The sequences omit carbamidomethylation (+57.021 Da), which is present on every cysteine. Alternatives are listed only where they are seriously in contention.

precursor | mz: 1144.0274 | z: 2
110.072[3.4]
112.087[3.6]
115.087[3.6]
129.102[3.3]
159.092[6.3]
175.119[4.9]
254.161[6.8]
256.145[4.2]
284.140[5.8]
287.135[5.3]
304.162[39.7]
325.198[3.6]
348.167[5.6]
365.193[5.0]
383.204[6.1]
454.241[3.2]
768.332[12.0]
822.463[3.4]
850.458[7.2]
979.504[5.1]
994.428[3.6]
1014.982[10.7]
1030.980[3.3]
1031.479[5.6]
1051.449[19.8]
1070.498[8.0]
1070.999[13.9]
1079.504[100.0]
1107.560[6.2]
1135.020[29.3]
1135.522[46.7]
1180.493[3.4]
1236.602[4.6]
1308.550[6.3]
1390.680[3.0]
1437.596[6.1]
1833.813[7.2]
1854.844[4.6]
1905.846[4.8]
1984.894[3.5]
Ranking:
1. EPRAPWIEQEGPEYWDRE (prob. 99%)
PTMs: none; Precursor mass error: +2.7 ppm; Share of listed intensity explained: 90%; Neutral mass: 2286.040 Da; Order not fixed by the main ion series: P5-I7, Y14-D16
Peak labels: y17 2+ = 1079.50; parent-NH3 2+ = 1135.52; y2 = 304.16; parent-H2O 2+ = 1135.02; y8 = 1051.45; y17-NH3 2+ = 1071.00; y5 = 768.33; b17 2+ = 1070.50; b7 = 850.46; y14 = 1833.81; internal-PR = 254.16; Imm-W = 159.09; y10 = 1308.55; b9 = 1107.56; b3 = 383.20; y11 = 1437.60; internal-PW = 284.14; y16 2+ isotope = 1031.48; y2-NH3 = 287.14; b8 = 979.50; b3-H2O = 365.19; b10 = 1236.60; internal-PW-CO = 256.15; internal-PRA = 325.20; Imm-R-NH3 = 112.09; y7 = 994.43; y9 = 1180.49; a7 = 822.46; y16 2+ = 1030.98; b4 = 454.24; b12 = 1390.68

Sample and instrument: The sample material stems from Homo sapiens. The sample: strain: EBV-transformed B-lymphoblastoid cell line; material: cells; medium: RPMI with 10% fetal calf serum; extract: HLA-DQ bound peptides, anti-DQ affinity purification and acid elution; method: nano-LC C18, Q Exactive data-dependent acquisition, positive mode. Fragmentation technique: HCD.